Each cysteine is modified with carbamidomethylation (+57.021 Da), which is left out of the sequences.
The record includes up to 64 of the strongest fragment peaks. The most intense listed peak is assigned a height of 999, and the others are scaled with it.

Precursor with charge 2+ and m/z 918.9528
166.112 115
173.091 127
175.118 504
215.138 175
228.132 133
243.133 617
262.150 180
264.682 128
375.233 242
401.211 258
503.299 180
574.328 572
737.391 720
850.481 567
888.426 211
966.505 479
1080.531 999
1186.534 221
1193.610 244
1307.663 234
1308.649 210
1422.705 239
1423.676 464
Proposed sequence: IETADNLDDLYAQLSR
Probability correct: 99%
PTMs: none
Calculated monoisotopic mass: 1835.8901 Da
Error: +0.5 ppm
Source protein: Membrane-bound lytic murein transglycosylase F (mltF, Q9HXN1)
Location: 84-99
Order not shown by the fragments: I1-E2, T3-D5
Interpreted peaks: 173.09 [internal TA] | 175.12 [y1] | 215.14 [a2] | 228.13 [internal NL] | 243.13 [b2] | 262.15 [y2] | 375.23 [y3] | 503.30 [y4] | 574.33 [y5] | 737.39 [y6] | 850.48 [y7] | 1080.53 [y9] | 1193.61 [y10] | 1307.66 [y11]

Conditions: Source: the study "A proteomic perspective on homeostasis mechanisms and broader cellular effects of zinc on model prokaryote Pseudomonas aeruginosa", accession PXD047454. Sample origin: Pseudomonas aeruginosa PAO1. The sample: material: cells; medium: M9 minimal medium; time: 16 h (mid-log phase). Proteins were subjected to digestion with trypsin. MS used: Q Exactive.